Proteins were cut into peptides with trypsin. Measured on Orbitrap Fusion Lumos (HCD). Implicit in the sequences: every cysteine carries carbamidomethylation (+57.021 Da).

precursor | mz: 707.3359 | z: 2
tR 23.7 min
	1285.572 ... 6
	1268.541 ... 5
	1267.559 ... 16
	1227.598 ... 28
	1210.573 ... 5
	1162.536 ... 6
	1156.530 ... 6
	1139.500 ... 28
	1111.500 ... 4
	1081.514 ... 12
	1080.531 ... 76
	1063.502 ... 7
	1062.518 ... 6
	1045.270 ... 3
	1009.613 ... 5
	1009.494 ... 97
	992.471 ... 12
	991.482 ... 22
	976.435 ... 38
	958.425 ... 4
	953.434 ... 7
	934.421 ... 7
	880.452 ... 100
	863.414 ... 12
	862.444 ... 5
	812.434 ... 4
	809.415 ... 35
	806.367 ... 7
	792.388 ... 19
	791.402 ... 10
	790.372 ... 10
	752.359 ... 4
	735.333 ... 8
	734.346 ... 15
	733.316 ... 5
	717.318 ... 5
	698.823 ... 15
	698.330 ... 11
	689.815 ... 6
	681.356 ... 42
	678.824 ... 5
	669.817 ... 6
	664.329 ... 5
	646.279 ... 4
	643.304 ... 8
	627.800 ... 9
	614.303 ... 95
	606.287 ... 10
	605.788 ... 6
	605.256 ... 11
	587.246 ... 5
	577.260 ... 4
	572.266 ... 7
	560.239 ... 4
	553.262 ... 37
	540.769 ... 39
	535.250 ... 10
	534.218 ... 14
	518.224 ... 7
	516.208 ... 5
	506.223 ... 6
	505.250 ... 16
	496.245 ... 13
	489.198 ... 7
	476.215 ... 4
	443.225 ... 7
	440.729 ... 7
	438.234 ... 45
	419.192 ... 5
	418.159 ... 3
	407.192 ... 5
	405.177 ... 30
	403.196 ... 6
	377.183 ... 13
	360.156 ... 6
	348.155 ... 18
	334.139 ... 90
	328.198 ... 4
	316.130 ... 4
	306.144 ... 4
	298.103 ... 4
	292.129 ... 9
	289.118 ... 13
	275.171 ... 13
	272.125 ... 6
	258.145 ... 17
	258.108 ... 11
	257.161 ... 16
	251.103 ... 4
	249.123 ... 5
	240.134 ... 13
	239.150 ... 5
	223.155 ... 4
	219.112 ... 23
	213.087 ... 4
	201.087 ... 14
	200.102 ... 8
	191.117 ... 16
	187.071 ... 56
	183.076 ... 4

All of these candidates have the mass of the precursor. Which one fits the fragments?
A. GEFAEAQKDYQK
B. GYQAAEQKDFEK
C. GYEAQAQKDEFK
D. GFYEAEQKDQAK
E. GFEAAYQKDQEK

Answer: A

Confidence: 99%
What each peak is:
- int(AE-H2O), 183.076
- b2, 187.071
- int(FA-CO), 191.117
- int(AQ), 200.102
- int(AE), 201.087
- int(FA), 219.112
- y2-H2O, 257.161
- y2-NH3, 258.145
- int(AEA), 272.125
- y2, 275.171
- int(YQ), 292.129
- a3, 306.144
- b3-H2O, 316.130
- int(AQK), 328.198
- b3, 334.139
- int(EFA), 348.155
- a4, 377.183
- b4, 405.177
- int(KDY), 407.192
- int(FAEA), 419.192
- y3, 438.234
- y7^2, 440.729
- int(AQKD), 443.225
- y8-H2O^2, 496.245
- y8^2, 505.250
- a5, 506.223
- b5-H2O, 516.208
- b5, 534.218
- y4-H2O, 535.250
- y9^2, 540.769
- y4, 553.262
- a6, 577.260
- b6-H2O, 587.246
- b6, 605.256
- y10-NH3^2, 605.788
- y10^2, 614.303
- y5-NH3, 664.329
- y11-H2O^2, 669.817
- y11^2, 678.824
- y5, 681.356
- p-H2O^2, 698.330
- p-NH3^2, 698.823
- b7, 733.316
- y6-H2O, 791.402
- y6-NH3, 792.388
- y6, 809.415
- y7-H2O, 862.444
- y7, 880.452
- b9-H2O, 958.425
- b9, 976.435
- y8-H2O, 991.482
- y8-NH3, 992.471
- y8, 1009.494
- y9-H2O, 1062.518
- y9-NH3, 1063.502
- y9, 1080.531
- a10, 1111.500
- b10, 1139.500
- y10-NH3, 1210.573
- y10, 1227.598
- b11, 1267.559